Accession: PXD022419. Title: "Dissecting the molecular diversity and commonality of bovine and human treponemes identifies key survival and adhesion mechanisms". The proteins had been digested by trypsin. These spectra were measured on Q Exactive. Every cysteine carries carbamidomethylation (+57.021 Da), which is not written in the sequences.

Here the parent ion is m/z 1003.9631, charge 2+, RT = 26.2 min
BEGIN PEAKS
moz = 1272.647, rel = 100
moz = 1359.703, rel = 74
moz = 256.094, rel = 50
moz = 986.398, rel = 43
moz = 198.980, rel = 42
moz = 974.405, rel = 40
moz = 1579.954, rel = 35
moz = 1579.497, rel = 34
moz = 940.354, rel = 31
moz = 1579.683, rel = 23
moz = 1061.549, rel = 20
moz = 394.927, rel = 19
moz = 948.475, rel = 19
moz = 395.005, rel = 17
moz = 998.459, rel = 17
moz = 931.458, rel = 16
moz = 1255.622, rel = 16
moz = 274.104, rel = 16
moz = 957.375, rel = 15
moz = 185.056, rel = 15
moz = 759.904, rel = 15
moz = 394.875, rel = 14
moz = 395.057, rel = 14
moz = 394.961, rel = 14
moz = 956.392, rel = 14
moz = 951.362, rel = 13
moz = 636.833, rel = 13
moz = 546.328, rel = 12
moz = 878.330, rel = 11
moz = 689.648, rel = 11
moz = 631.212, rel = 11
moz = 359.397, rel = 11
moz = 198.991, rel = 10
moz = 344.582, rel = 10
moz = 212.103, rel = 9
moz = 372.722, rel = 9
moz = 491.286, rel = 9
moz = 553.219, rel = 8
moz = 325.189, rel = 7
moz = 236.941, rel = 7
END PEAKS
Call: DSAMNESPNIQNTNTDKK - highly likely
Mods: none; Formula: C79H131N25O34S; Monoisotopic mass: 2005.9011 Da; Explained intensity: 43%; Cleavages seen: 6 of 17
Labelled peaks: y11 1272.647 | y12 1359.703 | b3-H2O 256.094 | y9 1061.549 | y8 948.475 | y8-NH3 931.458 | y11-NH3 1255.622 | b3 274.104 | b2-H2O 185.056 | y11 2+ 636.833 | b6-NH3 631.212 | int(PN) 212.103 | y4 491.286 | int(PNI) 325.189